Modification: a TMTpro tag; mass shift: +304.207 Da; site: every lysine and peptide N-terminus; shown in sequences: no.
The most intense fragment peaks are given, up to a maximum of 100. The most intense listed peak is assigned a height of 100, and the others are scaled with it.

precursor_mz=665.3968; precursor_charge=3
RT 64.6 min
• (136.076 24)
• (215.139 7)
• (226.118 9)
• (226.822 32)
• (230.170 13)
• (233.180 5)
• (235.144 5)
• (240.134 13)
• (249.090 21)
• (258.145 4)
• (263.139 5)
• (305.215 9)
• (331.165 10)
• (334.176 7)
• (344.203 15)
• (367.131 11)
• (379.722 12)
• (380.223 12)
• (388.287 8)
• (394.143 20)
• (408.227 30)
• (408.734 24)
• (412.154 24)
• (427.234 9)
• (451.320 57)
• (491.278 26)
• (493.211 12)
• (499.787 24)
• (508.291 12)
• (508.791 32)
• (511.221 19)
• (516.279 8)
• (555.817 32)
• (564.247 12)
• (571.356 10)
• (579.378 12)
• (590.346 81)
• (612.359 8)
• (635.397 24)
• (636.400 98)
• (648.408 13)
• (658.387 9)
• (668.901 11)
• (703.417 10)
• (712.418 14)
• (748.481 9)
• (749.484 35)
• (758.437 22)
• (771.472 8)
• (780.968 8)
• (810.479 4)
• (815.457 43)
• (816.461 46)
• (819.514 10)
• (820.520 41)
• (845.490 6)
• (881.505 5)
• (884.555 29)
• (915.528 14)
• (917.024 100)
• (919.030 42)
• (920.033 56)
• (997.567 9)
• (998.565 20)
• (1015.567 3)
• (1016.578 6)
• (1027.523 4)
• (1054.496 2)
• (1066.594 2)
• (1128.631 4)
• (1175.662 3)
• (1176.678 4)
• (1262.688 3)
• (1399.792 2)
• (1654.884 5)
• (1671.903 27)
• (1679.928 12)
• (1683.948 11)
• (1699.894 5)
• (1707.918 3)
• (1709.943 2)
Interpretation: EKEDLLSPVTVR (90%)
Modified residues: only the fixed ones; Theoretical neutral mass: 1993.1705 Da; Precursor error: -1.0 ppm; Explained intensity: 11%; Cleavages seen: 7 of 11; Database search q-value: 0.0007; Protein match: FecR protein domain-containing protein (Bd3031, Q6MIW4); Location: 723-734; Taxon: Bdellovibrio bacteriovorus; Observed mass: 1993.169 Da; Stretches of unproven order: E3-D4, P8-V9, T10-R12
Peak labels:
305.215  intact tag
555.817  b4 2+
571.356  y5
612.359  b5 2+
658.387  y6
668.901  b6 2+
703.417  b7-H2O 2+
712.418  b7 2+
771.472  y7
780.968  y11 2+
810.479  b9 2+
884.555  y8
1128.631  y10

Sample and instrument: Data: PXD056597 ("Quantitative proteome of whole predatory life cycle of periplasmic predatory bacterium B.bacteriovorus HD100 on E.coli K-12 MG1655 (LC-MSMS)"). The sample is from Bdellovibrio bacteriovorus HD100. Conditions of this sample: strain: HD100 and K-12 MG1655; material: cell pellet; genotype: wild type; medium: Ca/HEPES buffer. Proteolytic enzyme: trypsin. Instrument | Orbitrap Fusion Lumos.